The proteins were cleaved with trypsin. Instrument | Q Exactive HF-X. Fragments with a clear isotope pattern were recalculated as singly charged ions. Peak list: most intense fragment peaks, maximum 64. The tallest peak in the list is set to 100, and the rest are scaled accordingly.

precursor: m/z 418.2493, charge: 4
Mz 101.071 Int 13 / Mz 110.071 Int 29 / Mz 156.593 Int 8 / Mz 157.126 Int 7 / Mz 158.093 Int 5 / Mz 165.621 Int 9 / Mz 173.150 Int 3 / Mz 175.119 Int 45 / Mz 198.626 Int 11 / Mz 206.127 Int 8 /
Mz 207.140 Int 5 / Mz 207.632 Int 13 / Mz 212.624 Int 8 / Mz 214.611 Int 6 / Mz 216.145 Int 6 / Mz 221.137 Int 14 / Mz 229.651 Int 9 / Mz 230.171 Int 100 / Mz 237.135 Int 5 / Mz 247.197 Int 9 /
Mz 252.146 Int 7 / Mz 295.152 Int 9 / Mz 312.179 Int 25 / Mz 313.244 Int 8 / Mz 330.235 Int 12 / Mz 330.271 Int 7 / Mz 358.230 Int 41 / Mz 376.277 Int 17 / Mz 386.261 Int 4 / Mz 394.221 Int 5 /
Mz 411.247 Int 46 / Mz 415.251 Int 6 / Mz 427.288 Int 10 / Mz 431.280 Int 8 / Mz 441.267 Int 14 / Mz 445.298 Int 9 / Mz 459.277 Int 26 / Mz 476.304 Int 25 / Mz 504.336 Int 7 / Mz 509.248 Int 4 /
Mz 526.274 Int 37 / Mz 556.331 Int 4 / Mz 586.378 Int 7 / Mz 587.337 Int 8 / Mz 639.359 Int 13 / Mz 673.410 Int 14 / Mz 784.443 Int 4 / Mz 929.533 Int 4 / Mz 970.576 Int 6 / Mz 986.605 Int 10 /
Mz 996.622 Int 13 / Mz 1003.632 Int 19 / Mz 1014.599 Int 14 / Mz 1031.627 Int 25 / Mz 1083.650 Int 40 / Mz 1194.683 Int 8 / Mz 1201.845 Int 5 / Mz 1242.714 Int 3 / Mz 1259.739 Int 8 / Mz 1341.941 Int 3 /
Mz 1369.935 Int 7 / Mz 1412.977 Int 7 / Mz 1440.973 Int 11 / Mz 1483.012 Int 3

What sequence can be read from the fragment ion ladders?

Taking the precursor at m/z 418.2493 with its charge of 4+, we get a neutral mass of 1668.968 Da.

y series | from C-terminus | start H2O + H+ (19.018):
y1 175.119: +156.101 = R
y2 312.179: +137.060 = H
y3 411.247: +99.068 = V
y4 526.274: +115.027 = D
y5 639.359: +113.085 = L/I
y6 996.622: +357.263 = K(+229.16)
y7 1083.650: +87.028 = S
Remaining mass between the last y ion and MH+: 586.33 = a gap that this step does not resolve

For the b series, read from the N-terminus and start from a proton (1.007):
b1 358.230: +357.223 = Q with the terminal +229.16
b2 459.277: +101.047 = T
b3 587.337: +128.060 = Q
b5 1031.627: +444.290 = maybe K(+229.16) + S; order not shown
b7 1259.739: +228.112 = maybe D + L/I, or E + V, or M + P; order not shown
Step from the last b ion to MH+ less water: 392.23 = a gap that this step does not resolve

Record: peptide [+229.1629]-QTQSK[+229.1629]IDVHR, matched; mass 1668.968 Da, calculated. The masses do not tell L from I, so that choice is not read from the ladders.

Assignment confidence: very high
Ion assignments: {"y1 +R": 175.12, "y2 +H": 312.18, "y2++": 156.59, "y3 +V": 411.25, "y3++": 206.13, "y4 +D": 526.27, "y5 +I": 639.36, "y6 +K[+229.1629]": 996.62, "y7 +S": 1083.65, "b1 +[+229.1629]-Q": 358.23, "b2 +T": 459.28, "b3 +Q": 587.34, "b5 +SK[+229.1629]": 1031.63, "b7 +ID": 1259.74, "y1-NH3": 158.09, "y2-NH3": 295.15, "y3-NH3": 394.22, "y4-NH3": 509.25, "y8-NH3": 1194.68, "b2-H2O": 441.27, "b5-NH3": 1014.60, "b7-NH3": 1242.71, "a1": 330.24, "a2": 431.28, "a5": 1003.63, "int(VH)": 237.14, "int(SK[+229.1629]-H2O)": 427.29, "int(SK[+229.1629])": 445.30, "int(K[+229.1629]ID)": 586.38, "int(SK[+229.1629]ID)": 673.41, "immonium Q": 101.07, "immonium H": 110.07, "intact tag": 230.17}